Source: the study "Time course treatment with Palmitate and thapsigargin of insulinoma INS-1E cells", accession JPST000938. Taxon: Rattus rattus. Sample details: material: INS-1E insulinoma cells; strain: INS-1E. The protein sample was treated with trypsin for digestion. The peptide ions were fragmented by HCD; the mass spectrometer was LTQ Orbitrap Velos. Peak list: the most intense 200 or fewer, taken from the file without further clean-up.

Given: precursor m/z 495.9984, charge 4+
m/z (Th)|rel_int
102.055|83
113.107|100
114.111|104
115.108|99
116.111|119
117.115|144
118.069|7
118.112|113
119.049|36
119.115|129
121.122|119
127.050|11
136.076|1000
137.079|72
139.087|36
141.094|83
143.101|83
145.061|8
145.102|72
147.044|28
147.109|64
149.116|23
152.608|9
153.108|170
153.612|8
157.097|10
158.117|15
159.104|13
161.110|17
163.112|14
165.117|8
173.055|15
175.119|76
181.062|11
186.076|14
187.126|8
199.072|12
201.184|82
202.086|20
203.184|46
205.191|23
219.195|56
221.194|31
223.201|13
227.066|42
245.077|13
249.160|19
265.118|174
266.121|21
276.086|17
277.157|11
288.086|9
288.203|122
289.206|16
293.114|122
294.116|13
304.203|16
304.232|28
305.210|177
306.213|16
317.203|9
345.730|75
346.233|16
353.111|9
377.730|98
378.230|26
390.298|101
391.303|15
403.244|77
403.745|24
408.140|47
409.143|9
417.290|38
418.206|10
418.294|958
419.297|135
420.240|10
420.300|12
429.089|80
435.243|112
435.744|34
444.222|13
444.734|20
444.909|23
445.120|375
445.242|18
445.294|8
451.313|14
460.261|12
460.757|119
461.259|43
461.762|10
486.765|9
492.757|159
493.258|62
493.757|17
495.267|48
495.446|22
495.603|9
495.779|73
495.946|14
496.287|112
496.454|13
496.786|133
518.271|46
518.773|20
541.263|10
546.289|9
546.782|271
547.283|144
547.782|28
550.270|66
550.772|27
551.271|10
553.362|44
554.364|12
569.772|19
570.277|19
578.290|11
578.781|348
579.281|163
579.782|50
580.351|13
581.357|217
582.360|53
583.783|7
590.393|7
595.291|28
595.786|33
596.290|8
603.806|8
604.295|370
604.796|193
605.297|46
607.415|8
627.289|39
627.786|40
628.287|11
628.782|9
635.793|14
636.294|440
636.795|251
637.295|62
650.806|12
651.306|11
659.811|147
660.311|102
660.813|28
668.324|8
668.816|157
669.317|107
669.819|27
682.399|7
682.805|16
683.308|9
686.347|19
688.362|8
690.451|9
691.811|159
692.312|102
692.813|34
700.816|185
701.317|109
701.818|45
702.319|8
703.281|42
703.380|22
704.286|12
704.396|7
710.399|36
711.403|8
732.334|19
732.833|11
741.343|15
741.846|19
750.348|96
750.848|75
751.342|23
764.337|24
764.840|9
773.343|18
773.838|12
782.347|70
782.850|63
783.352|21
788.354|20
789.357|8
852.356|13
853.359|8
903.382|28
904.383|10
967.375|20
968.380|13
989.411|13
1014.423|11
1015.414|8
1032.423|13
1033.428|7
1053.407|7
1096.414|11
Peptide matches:
* (itraq8)-IYEDGDDDM(ox)K(itraq8)R | high, 99%
Precursor error: -3.8 ppm; Matched intensity: 74%; Cleavages seen: 10 of 10; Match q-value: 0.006; Precursor neutral mass: 1979.964 Da
Fragment ions:
| m/z | ion |
|---|---|
| 136.076 | imm. Y |
| 418.294 | b1 |
| 636.294 | y8^2+ |
| 604.295 | y8-CH4SO^2+ |
| 578.781 | y7^2+ |
| 546.782 | y7-CH4SO^2+ |
| 636.795 | y8^2+ isotope |
| 581.357 | b2 |
| 604.796 | y8-CH4SO^2+ isotope |
| 700.816 | y9^2+ |
| 305.210 | tag ion |
| 265.118 | int YE-CO |
| 579.281 | y7^2+ isotope |
| 691.811 | y9-H2O^2+ |
| 492.757 | y5^2+ |
| 668.816 | y9-CH4SO^2+ |
| 547.283 | y7-CH4SO^2+ isotope |
| 117.115 | tag reporter |
| 419.297 | b1 isotope |
| 119.115 | tag reporter |
| 293.114 | int YE |
| 460.757 | y5-CH4SO^2+ |
| 121.122 | tag reporter |
| 116.111 | tag reporter |
| 118.112 | tag reporter |
| 435.243 | y4^2+ |
| 701.317 | y9^2+ isotope |
| 669.317 | y9-CH4SO^2+ isotope |
| 114.111 | tag reporter |
| 692.312 | y9-H2O^2+ isotope |
| 390.298 | a1 |
| 113.107 | tag reporter |
| 115.108 | tag reporter |
| 377.730 | y3^2+ |
| 750.348 | y10-CH4SO^2+ |
| 102.055 | imm. E |
| 403.244 | y4-CH4SO^2+ |
| 175.119 | y1 |
| 345.730 | y3-CH4SO^2+ |
| 750.848 | y10-CH4SO^2+ isotope |
| 137.079 | imm. Y isotope |
| 782.347 | y10^2+ |
| 550.270 | y6^2+ |
| 782.850 | y10^2+ isotope |
| 637.295 | y8^2+ 2nd isotope |
| 493.258 | y5^2+ isotope |
| 582.360 | b2 isotope |
| 579.782 | y7^2+ 2nd isotope |
| 408.140 | int YED |
| 518.271 | y6-CH4SO^2+ |
| 605.297 | y8-CH4SO^2+ 2nd isotope |
| 701.818 | y9^2+ 2nd isotope |
| 553.362 | a2 |
| 461.259 | y5-CH4SO^2+ isotope |
| 227.066 | int ED-H2O |
| 627.786 | y8-NH3^2+ |
| 627.289 | y8-H2O^2+ |
| 710.399 | b3 |
| 435.744 | y4^2+ isotope |
| 692.813 | y9-H2O^2+ 2nd isotope |
| 547.782 | y7-CH4SO^2+ 2nd isotope |
| 669.819 | y9-CH4SO^2+ 2nd isotope |
| 550.772 | y6^2+ isotope |
| 378.230 | y3^2+ isotope |
| 403.745 | y4-CH4SO^2+ isotope |
| 751.342 | y10-CH4SO^2+ 2nd isotope |
| 783.352 | y10^2+ 2nd isotope |
| 266.121 | int YE-CO isotope |
| 518.773 | y6-CH4SO^2+ isotope |
| 570.277 | y7-H2O^2+ isotope |
| 569.772 | y7-H2O^2+ |
| 773.343 | y10-H2O^2+ |
| 493.757 | y5^2+ 2nd isotope |
| 346.233 | y3-CH4SO^2+ isotope |
| 306.213 | tag ion isotope |
| 173.055 | int DG |
| 391.303 | a1 isotope |
| 294.116 | int YE isotope |
| 245.077 | int ED |
| 554.364 | a2 isotope |
| 773.838 | y10-H2O^2+ isotope |
| 420.300 | b1 2nd isotope |
| 628.287 | y8-NH3^2+ isotope |
| 551.271 | y6^2+ 2nd isotope |
| 541.263 | y6-H2O^2+ |
| 461.762 | y5-CH4SO^2+ 2nd isotope |
| 628.782 | y8-NH3^2+ 2nd isotope |
| 288.086 | int DGD |
| 409.143 | int YED isotope |
| 690.451 | y3-CH4SO |
| 711.403 | b3 isotope |
| 145.061 | int DG-CO |
| 607.415 | y2 |
| 702.319 | y9^2+ 3rd isotope |
| 590.393 | y2-NH3 |